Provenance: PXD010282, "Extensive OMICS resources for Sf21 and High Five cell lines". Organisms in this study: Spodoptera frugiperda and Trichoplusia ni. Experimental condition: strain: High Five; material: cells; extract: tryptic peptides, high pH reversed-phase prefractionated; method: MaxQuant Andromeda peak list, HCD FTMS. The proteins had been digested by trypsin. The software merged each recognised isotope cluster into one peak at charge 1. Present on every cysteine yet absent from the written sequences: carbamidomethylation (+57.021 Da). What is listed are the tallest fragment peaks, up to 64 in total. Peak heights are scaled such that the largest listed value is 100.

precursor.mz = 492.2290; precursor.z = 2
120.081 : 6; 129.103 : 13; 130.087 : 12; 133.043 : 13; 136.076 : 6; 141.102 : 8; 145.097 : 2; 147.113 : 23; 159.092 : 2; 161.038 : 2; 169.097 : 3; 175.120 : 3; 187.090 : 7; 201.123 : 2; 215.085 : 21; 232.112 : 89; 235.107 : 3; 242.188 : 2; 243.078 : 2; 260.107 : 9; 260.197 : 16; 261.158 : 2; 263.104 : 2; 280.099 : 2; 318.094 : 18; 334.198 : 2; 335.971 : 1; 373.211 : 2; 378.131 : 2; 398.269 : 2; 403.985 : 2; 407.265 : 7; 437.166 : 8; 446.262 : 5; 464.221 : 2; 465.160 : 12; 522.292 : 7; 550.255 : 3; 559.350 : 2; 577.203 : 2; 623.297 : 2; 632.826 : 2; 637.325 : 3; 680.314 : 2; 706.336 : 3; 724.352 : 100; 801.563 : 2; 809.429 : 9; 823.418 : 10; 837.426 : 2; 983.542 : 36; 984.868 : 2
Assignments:
* 120.081 = immonium F
* 129.103 = y1-18
* 130.087 = y1-17
* 133.043 = a1
* 147.113 = y1
* 232.112 = a2
* 235.107 = internal DF-28
* 242.188 = y2-18
* 260.107 = b2
* 260.197 = y2
* 261.158 = internal FL
* 263.104 = internal DF
* 318.094 = internal SDD
* 378.131 = internal DDF
* 407.265 = y3
* 465.160 = internal SDDF
* 522.292 = y4
* 637.325 = y5
* 706.336 = y6-18
* 724.352 = y6
* 823.418 = y7
Likeliest peptide: CVSDDFLK
P(correct): 99%
Modified residues: only the fixed ones; Elemental formula: C42H66N10O15S; Calculated monoisotopic mass: 982.4430 Da; Precursor error: +0.5 ppm; Explained intensity: 71%; Protein: Diphosphomevalonate decarboxylase (LOC113499532, A0A7E5W5D7); Taxon: Trichoplusia ni; Neutral mass: 982.443 Da; Residues the ladder does not order: none